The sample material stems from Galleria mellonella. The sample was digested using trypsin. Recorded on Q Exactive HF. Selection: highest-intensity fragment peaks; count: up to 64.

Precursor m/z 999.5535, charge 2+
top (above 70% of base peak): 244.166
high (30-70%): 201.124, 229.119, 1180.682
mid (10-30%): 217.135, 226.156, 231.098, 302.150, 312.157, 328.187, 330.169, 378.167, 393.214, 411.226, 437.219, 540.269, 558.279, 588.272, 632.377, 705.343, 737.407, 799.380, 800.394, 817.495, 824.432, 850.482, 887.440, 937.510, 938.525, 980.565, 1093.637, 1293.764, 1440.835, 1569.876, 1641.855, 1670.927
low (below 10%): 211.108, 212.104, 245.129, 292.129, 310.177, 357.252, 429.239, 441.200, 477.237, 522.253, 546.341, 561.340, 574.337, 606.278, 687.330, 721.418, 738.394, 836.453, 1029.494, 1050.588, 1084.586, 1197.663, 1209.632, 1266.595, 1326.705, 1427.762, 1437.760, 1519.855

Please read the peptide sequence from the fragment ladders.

The precursor sits at m/z 999.5535 with charge 2+, so the neutral mass is 1997.092 Da.

The y ions, taken from the C-terminus, build up from water plus a proton (19.018):
y2 244.166: +225.148 = perhaps K + P (order unknown)
y3 357.252: +113.086 = L/I
y5 561.340: +204.088 = perhaps F + G (order unknown)
y6 632.377: +71.037 = A
y7 817.495: +185.118 = K(+57.02)
y8 980.565: +163.070 = Y
y9 1093.637: +113.072 = L/I
y10 1180.682: +87.045 = S
y11 1293.764: +113.082 = L/I
y12 1440.835: +147.071 = F
y13 1569.876: +129.041 = E
y14 1670.927: +101.051 = T
Subtracting the last y ion from MH+: 327.17 = a gap that this step does not resolve

In the b series, reading runs from the N-terminus and begins at a proton (1.007):
b2 229.119: +228.112 = perhaps D + L/I, or E + V, or M + P (order unknown)
b3 328.187: +99.068 = V
b4 429.239: +101.052 = T
b5 558.279: +129.040 = E
b6 705.343: +147.064 = F
b? 1437.760: +732.417 = a gap that this step does not resolve
b? 1641.855: +204.095 = perhaps F + G (order unknown)
(MH+ - H2O) less the final b ion: 338.23 = a gap that this step does not resolve

Partial sequence: {228.112}VTEFLSLYK(+57.02)A{204.095}L{225.148}. Mass does not tell L from I, so L stands for either.

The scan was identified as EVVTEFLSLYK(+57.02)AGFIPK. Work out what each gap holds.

EV weighs 228.111, for the gap of 228.112.
GF weighs 204.090, for the gap of 204.095.
PK weighs 225.148, for the gap of 225.148.
Peptide mass: 1997.087 Da (calculated).

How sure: 0.90
Ion assignments: a2 (201.124); b2-18 (211.108); y2-18 (226.156); b2 (229.119); int. TE (231.098); y2 (244.166); b3-18 (310.177); int. VTE-18 (312.157); b3 (328.187); int. VTE (330.169); y3 (357.252); int. TEF (378.167); b4-18 (411.226); b4 (429.239); int. VTEF (477.237); b5-18 (540.269); b5 (558.279); y5 (561.340); y6 (632.377); b6-18 (687.330); b6 (705.343); y7 (817.495); b8-18 (887.440); y8 (980.565); y9 (1093.637); y10 (1180.682); y11 (1293.764); b12 (1437.760); y12 (1440.835); y13 (1569.876); b14 (1641.855); y14 (1670.927)